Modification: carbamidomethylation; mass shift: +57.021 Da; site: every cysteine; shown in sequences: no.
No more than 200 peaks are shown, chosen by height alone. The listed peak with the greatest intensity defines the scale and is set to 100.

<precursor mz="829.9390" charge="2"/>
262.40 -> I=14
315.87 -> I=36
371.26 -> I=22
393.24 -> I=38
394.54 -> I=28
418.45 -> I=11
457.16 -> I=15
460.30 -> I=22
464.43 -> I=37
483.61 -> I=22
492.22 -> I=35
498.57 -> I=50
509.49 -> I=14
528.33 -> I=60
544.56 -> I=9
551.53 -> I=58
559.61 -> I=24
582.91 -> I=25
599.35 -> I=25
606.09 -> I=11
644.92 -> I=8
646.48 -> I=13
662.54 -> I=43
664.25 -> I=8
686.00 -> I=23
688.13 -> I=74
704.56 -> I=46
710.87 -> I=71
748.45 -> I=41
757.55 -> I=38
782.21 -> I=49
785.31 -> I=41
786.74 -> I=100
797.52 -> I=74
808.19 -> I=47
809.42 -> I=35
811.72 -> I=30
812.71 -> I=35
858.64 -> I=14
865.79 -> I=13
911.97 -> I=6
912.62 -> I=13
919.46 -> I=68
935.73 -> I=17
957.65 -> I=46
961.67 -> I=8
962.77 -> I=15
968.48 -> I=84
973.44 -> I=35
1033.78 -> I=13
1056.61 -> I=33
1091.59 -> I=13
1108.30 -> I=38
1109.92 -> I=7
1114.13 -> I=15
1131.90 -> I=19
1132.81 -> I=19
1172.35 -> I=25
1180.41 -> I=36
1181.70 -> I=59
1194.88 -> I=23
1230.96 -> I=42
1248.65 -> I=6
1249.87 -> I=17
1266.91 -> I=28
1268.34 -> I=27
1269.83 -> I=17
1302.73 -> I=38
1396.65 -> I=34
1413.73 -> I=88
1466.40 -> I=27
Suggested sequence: (+26.02)-LVFAAYGNVFSAFAR
Estimated probability: 0.90
Modifications: an acetaldehyde adduct on the N-terminus | Monoisotopic mass: 1657.8617 Da | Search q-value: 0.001 | From protein: WD repeat-containing protein 36 (WDR36, Q8NI36) | Organism: Homo sapiens | Neutral mass: 1657.863 Da | Residues whose order the peaks leave open: L1-V2, F3-A4, F10-S11, A14-R15
Peaks accounted for: 393.24 is y3 +FAR, 464.43 is y4 +A, 797.52 is y7 +VFS, 968.48 is y9 +GN, 710.87 is y13++, 457.16 is b4, 528.33 is b5 +A, 748.45 is b7 +YG, 961.67 is b9 +NV, 1413.73 is b13, 1091.59 is b10-NH3, 1248.65 is b12-H2O

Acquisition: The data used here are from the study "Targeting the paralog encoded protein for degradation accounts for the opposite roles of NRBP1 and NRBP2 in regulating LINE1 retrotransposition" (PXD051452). Origin (species): Homo sapiens. Conditions of this sample: strain: MCF-7; material: cells; extract: immunoprecipitate, in-gel trypsin digest. Cleaved with trypsin. Fragment m/z values are accurate only to about 0.5.